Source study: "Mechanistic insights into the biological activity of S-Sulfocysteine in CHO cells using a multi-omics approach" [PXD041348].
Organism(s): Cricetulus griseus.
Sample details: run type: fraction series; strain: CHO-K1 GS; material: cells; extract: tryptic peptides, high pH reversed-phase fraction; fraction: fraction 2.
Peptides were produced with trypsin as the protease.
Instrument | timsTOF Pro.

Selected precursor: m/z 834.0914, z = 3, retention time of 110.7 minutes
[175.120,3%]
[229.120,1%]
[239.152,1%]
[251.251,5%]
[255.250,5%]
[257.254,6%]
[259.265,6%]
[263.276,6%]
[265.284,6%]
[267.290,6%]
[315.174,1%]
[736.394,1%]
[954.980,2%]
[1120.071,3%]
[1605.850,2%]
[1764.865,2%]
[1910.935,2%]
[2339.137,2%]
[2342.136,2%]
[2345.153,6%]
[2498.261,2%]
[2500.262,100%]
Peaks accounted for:
y1 175.12
y6 736.39
y13 1605.85
y16(2+) 954.98
b13 1764.87
b17(2+) 1120.07
precursor 2500.26
Best hit: [TMTpro]-ATDSSEPLRPYQDFVIDSR - fairly high, 90%
Molecular formula: C103[13C]7H171N27[15N]2O37
Theoretical neutral mass: 2499.2566 Da
Matched intensity: 67%
Backbone bonds with an ion: 5 of 18
Protein: CCA tRNA nucleotidyltransferase 1, mitochondrial (Trnt1, G3H337)
Location: 336-354
Taxon: Cricetulus griseus
Neutral mass: 2499.252 Da